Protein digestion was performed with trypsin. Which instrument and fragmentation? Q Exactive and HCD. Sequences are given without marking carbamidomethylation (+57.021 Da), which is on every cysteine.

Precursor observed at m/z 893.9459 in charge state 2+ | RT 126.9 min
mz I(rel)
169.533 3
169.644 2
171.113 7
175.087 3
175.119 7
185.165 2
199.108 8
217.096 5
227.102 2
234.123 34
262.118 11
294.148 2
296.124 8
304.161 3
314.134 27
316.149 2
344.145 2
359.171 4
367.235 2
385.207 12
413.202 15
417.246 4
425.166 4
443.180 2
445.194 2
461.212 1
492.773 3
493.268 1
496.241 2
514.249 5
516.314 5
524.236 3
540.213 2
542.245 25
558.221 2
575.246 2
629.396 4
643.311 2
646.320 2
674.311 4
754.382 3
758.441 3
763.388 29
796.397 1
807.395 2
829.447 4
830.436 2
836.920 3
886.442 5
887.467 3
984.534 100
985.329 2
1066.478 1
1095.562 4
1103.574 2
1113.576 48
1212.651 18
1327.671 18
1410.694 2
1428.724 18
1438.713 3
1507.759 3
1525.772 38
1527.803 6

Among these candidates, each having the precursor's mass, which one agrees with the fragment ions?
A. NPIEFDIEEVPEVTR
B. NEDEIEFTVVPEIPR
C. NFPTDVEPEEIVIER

Select C (NFPTDVEPEEIVIER). Matching b and y ions: 3 for A, 2 for B and 19 for C.

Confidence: 0.99
Peak assignments: y1+ = 175.119, y2+ = 304.161, y3+ = 417.246, y4+ = 516.314, y5+ = 629.396, y6+ = 758.441, y8+ = 984.534, y8++ = 492.773, y9+ = 1113.576, y10+ = 1212.651, y11+ = 1327.671, y12+ = 1428.724, y13+ = 1525.772, y13++ = 763.388, y14++ = 836.920, b2+ = 262.118, b3+ = 359.171, b5+ = 575.246, b6+ = 674.311, y9-H2O+ = 1095.562, y13-H2O+ = 1507.759, y13-H2O++ = 754.382, b5-NH3+ = 558.221, a2+ = 234.123, a6+ = 646.320, internal-PT-CO = 171.113, internal-PT = 199.108, internal-EP = 227.102, internal-PTD-H2O = 296.124, internal-PTD = 314.134, internal-TDV = 316.149, internal-DVE = 344.145, internal-PTDV = 413.202, internal-TDVE = 445.194, internal-PTDVE = 542.245